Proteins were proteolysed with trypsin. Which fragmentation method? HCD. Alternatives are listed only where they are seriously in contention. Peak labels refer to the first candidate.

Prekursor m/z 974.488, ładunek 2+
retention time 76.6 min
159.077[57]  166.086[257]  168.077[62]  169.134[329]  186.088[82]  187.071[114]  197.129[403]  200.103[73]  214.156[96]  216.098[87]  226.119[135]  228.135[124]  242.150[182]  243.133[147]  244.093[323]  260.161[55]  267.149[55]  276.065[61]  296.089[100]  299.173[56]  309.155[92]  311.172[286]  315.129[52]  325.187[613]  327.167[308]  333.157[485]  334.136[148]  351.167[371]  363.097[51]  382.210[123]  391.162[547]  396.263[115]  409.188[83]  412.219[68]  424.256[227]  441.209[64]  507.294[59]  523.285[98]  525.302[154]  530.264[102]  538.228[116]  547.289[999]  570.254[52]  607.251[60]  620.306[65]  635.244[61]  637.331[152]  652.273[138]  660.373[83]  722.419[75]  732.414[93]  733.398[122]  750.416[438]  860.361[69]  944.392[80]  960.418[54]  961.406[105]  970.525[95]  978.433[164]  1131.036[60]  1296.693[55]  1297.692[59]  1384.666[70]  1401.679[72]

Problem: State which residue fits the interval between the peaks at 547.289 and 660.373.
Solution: Peak-to-peak difference 113.084; matches leucine or isoleucine (L/I), residue mass 113.084.

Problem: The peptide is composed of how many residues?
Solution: A total of 17 residues.

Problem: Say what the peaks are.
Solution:
166.086,y1
216.098,a2
244.093,b2
309.155,internal PQT-18
311.172,internal PVN
325.187,internal NIP
327.167,internal PQT
333.157,y3-18
334.136,y3-17
351.167,y3
382.210,internal PVQG
391.162,b3
409.188,internal FFN
412.219,internal TPVN
424.256,internal PVNI
441.209,internal NPQT
523.285,internal PQTPV
530.264,y5-17
538.228,b4
547.289,y5
635.244,b5-17
637.331,internal PQTPVN
652.273,b5
660.373,y6
860.361,b7-17
960.418,b8-18
961.406,b8-17
978.433,b8
1296.693,y12
1297.692,y12 M+1
1384.666,b12-17
1401.679,b12

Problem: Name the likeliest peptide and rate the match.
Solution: NEFFNPQTPVNIPVQGF (confident)

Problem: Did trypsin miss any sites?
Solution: No missed cleavages.

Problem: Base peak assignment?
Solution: m/z 547.289 is assigned as y5, that is, the last 5 residues (PVQGF), charge 1+.

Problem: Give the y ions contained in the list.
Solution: y1, y3, y5, y6 and y12.